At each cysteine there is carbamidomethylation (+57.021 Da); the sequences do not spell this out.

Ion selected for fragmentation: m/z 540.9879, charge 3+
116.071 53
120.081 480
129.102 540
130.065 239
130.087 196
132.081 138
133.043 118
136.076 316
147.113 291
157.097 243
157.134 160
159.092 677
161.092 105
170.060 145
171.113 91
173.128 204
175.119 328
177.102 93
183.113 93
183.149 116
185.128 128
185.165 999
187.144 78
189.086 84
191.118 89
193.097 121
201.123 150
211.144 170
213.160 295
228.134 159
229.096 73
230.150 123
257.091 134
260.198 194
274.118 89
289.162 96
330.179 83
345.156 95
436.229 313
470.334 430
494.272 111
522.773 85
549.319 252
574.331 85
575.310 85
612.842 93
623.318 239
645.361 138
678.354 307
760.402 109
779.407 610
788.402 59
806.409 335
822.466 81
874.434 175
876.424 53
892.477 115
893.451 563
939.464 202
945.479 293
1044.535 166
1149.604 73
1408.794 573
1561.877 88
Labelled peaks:
147.113	y1 +K
260.198	y2 +I
187.144	y3 2+ +L
470.334	y4 +P
612.842	y10 2+
1408.794	y12 +AL
213.160	b2 +VI
129.102	y1-H2O
130.087	y1-NH3
185.165	a2
133.043	Imm-C(cam)
Sequence: VIALCSEHKIPLIK, 85%
PTMs: only the fixed ones
Calculated mass: 1619.9433 Da
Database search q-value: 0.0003
Source protein: 40S ribosomal protein S12 (BJF96_g9969, A0A2J8D1Z1)
Species: Verticillium dahliae
Neutral mass: 1619.942 Da

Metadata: The sample was taken from Verticillium dahliae JR2. Experimental condition: strain: JR2; material: mycelium; medium: simulated xylem medium; time: 2 days; extract: GFP pull-down eluate. Proteins were proteolysed with trypsin. Analysis was carried out on Q Exactive HF. Where isotope peaks gave a fragment's charge, it was converted to its singly charged m/z.